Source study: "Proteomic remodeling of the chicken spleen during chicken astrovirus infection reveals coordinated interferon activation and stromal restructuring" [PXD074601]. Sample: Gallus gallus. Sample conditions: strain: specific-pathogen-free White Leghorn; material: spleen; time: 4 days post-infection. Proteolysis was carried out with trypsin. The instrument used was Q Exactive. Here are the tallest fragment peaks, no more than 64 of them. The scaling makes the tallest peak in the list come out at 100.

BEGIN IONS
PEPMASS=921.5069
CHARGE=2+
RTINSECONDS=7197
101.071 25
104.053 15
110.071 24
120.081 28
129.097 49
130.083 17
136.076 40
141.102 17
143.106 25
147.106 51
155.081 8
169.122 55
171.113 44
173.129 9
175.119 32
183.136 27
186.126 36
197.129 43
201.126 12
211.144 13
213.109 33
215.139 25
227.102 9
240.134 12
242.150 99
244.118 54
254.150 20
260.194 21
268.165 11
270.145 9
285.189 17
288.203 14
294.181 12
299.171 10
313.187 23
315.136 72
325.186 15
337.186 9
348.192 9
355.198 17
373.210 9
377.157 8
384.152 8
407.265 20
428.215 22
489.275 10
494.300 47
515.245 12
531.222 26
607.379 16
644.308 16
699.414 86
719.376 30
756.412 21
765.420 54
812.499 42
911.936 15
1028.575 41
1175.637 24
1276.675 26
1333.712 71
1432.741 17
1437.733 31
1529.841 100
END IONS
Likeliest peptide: VAAAPVGTFTDIPISNIR (0.99)
PTMs: none
Elemental formula: C83H136N22O25
Matched intensity: 42%
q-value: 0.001
Protein match: Acetyltransferase component of pyruvate dehydrogenase complex (DLAT, A0A8V0ZWH3)
Location: 397-414
Residues the ladder does not order: V1-A2, P5-V6, G7-T8, T10-D11, P13-I14, S15-N16
Assignments:
175.12 → y1
288.20 → y2
489.28 → y4
699.41 → y6
812.50 → y7
1028.58 → y9
1175.64 → y10
1333.71 → y12
1529.84 → y14
765.42 → y14++
171.11 → b2
242.15 → b3
313.19 → b4
756.41 → y14-H2O++
240.13 → internal-AAP
254.15 → internal-PVG
268.17 → internal-APV
325.19 → internal-APVG
355.20 → internal-PVGT
120.08 → immonium F